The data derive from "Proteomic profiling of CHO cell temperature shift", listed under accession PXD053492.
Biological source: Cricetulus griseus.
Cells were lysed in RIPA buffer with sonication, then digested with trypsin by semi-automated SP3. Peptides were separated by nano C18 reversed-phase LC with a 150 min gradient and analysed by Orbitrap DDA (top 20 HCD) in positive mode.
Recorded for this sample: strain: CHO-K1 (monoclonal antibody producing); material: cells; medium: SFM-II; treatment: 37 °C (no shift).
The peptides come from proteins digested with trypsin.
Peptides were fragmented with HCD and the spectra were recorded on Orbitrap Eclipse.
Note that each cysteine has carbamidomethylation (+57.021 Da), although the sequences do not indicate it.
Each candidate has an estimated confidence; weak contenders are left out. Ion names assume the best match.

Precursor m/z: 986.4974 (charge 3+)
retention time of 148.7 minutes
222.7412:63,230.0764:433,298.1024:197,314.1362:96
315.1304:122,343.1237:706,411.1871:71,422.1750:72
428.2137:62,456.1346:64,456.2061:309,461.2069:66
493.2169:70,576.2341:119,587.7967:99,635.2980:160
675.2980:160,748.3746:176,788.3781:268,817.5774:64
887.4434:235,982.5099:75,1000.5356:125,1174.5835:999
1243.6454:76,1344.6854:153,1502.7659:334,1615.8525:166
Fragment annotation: y3 +CSR at 422.1750 | y4 +A at 493.2169 | y6 +AA at 635.2980 | y7 +I at 748.3746 | y11 at 1174.5835 | y11^2 at 587.7967 | y13 +GL at 1344.6854 | y15 +GT at 1502.7659 | y16 +I at 1615.8525 | b3 +[+42.0106]-ADN at 343.1237 | b4 +L at 456.2061 | a3 at 315.1304 | a4 at 428.2137 | DN internal at 230.0764 | PSE internal at 314.1362 | PSEFDV internal at 675.2980
Candidate: [+42.0106]-ADNLPSEFDVIVIGTGLPESIIAAACSR
Match probability: 0.90
Modifications: acetylation on the N-terminus
Chemical formula: C129H209N33O44S
Calculated monoisotopic mass: 2956.4852 Da
Error: -5.0 ppm
Backbone bonds with an ion: 10 of 27
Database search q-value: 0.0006